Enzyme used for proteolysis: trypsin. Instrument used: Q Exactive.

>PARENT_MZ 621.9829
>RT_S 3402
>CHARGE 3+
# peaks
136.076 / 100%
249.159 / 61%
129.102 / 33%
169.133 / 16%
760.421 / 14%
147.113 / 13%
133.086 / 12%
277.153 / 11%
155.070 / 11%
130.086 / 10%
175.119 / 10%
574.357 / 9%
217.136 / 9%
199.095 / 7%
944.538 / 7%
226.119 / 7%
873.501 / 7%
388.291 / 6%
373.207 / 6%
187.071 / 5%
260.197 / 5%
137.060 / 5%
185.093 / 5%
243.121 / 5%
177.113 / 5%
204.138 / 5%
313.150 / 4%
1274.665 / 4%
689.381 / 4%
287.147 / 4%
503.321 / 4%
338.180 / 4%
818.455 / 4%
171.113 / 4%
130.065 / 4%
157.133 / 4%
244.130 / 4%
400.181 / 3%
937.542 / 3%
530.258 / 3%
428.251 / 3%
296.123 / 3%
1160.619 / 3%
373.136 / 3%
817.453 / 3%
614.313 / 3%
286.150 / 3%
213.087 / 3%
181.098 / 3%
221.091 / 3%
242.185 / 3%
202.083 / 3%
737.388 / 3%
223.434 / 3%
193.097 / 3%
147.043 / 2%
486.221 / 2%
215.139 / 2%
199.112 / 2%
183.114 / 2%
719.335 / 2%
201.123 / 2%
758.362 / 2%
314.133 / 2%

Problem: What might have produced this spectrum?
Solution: YIDPTNSEALADADKLK
Confidence in the match: very high

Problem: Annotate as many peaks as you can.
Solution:
m/z 136.076: imm Y
m/z 249.159: a2
m/z 129.102: y1-H2O
m/z 760.421: y7
m/z 147.113: y1
m/z 277.153: b2
m/z 130.086: y1-NH3
m/z 574.357: y5
m/z 944.538: y9
m/z 873.501: y8
m/z 388.291: y3
m/z 187.071: internal-AD
m/z 260.197: y2
m/z 185.093: internal-DP-CO
m/z 313.150: internal-PTN
m/z 1274.665: y12
m/z 689.381: y6
m/z 503.321: y4
m/z 244.130: internal-DK
m/z 400.181: internal-PTNS
m/z 428.251: y8-H2O++
m/z 296.123: internal-DPT-H2O
m/z 1160.619: y11
m/z 373.136: internal-ADAD
m/z 213.087: internal-DP
m/z 242.185: y2-H2O
m/z 202.083: internal-NS
m/z 314.133: internal-DPT

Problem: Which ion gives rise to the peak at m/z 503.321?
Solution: The annotation at m/z 503.321 is y4, which stands for the last 4 residues (DKLK), charge 1+.